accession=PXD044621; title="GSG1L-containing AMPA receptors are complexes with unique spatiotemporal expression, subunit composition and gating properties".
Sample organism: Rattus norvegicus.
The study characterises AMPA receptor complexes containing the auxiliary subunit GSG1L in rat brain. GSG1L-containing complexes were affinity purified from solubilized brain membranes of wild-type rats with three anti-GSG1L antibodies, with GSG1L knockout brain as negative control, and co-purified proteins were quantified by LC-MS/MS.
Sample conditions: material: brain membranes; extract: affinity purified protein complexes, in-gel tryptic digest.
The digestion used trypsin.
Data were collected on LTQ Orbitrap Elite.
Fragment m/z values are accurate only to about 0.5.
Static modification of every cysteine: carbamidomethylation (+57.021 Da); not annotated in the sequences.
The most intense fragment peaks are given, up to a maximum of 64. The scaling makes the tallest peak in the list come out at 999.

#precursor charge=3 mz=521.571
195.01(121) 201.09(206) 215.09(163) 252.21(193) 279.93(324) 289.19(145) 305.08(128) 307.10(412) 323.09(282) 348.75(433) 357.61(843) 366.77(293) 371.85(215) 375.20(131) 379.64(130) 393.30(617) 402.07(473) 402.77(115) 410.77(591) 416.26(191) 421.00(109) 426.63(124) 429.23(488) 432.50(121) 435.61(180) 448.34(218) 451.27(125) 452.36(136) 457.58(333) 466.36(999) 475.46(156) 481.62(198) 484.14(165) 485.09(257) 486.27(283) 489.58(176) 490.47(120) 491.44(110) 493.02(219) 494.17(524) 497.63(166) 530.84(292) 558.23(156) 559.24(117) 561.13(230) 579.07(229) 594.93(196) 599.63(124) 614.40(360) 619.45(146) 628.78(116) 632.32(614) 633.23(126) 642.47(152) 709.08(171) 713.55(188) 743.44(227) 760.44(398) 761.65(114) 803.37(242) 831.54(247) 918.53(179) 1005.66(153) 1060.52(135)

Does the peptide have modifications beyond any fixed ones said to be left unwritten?
Modifications to report: none.

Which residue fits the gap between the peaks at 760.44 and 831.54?
Gap of 71.10 observed, consistent with residue mass 71.04 for alanine (A).

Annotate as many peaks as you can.
y2 +CK (307.10), y4 2+ +PV (252.21), y5 +E (632.32), y6 +Q (760.44), y7 +A (831.54), y7 2+ (416.26), y8 +S (918.53), y13 2+ (713.55), b4 (429.23), b4 2+ (215.09), b5 +E (558.23), b5 2+ (279.93), b7 2+ +SS (366.77), b8 +A (803.37), b8 2+ (402.07), b9 2+ +Q (466.36), b10 +E (1060.52), b10 2+ (530.84), b12 2+ +PV (628.78), b13 2+ +C (709.08), y2-H2O (289.19), y4-NH3 (486.27), b8-H2O 2+ (393.30), y5 iso1 (633.23)

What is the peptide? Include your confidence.
HGPHESSAQEPVCK, 0.99

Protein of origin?
Golgin B1 (Golgb1, G3V6A8), residues 952 to 965.

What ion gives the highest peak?
m/z 466.36 is identified as b9 2+, representing the first 9 residues (HGPHESSAQ), charge 2+.

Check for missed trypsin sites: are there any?
No missed sites.